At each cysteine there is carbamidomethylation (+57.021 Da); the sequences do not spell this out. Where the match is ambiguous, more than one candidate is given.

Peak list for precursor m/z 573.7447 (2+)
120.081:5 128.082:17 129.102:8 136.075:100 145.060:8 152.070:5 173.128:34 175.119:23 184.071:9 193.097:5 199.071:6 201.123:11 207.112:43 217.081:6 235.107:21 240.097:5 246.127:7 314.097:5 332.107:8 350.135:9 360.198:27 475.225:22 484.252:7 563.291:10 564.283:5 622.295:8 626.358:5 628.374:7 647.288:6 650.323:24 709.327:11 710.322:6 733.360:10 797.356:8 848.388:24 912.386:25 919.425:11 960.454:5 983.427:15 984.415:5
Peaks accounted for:
  175.12 y1
  563.29 y4
  650.32 y5
  797.36 y6
  912.39 y7
  983.43 y8
  235.11 b2
  350.14 b3
  733.36 y6-CH4SO
  848.39 y7-CH4SO
  919.43 y8-CH4SO
  207.11 a2
  136.08 immonium Y
Candidates:
1. YADM[Oxidation]STTWR - 0.90
Modified residues: oxidation on M4; Monoisotopic mass: 1145.4812 Da; Precursor error: -5.5 ppm; Protein match: NADP-dependent oxidoreductase domain-containing protein (AXG93_2789s1170, A0A176W814); Protein's organism: Marchantia polymorpha; Neutral mass: 1145.475 Da; Stretches of unproven order: T6-W8

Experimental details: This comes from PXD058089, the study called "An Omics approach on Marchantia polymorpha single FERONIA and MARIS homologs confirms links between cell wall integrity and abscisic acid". The sample comes from Marchantia polymorpha. The digesting enzyme was trypsin. Fragmentation: HCD; instrument: Q Exactive Plus.